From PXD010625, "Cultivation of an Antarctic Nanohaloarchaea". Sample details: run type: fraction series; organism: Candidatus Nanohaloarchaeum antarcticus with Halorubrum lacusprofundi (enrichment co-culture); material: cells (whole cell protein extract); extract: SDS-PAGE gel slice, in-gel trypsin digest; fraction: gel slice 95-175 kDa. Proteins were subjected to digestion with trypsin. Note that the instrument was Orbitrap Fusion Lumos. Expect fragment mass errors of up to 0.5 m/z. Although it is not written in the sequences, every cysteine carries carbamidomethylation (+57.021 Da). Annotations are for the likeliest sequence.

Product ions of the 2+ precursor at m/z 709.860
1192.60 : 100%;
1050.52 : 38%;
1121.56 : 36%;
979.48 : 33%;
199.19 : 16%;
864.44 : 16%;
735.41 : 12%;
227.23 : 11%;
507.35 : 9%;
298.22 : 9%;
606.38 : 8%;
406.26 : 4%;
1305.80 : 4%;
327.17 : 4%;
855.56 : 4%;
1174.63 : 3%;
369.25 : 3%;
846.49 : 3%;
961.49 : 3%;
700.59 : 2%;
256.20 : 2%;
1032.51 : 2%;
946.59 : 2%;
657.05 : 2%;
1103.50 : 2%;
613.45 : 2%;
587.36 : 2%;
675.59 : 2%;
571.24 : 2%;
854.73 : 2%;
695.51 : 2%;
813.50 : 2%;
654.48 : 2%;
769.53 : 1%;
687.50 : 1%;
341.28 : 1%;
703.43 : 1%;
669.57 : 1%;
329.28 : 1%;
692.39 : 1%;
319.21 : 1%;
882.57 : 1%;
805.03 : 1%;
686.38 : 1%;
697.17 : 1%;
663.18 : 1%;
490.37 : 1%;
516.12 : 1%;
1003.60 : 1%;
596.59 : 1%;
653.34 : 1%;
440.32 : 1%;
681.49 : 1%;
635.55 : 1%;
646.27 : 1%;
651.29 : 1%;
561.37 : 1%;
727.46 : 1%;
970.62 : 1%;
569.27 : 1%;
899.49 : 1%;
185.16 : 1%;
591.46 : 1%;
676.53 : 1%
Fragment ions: 406.26 is y_4, 507.35 is y_5, 606.38 is y_6, 735.41 is y_7, 864.44 is y_8, 979.48 is y_9, 1050.52 is y_10, 1121.56 is y_11, 1192.60 is y_12, 1305.80 is y_13, 227.23 is b_2, 298.22 is b_3, 369.25 is b_4, 846.49 is y_8-H2O, 961.49 is y_9-H2O, 1032.51 is y_10-H2O, 1174.63 is y_12-H2O, 199.19 is a_2
Call: IIAAADEEVTSGSR
Confidence: 0.99
Formula: C58H99N17O24
Calculated monoisotopic mass: 1417.7049 Da
Intensity explained: 82%
Bond coverage: 10 of 13
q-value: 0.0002
Neutral mass: 1417.705 Da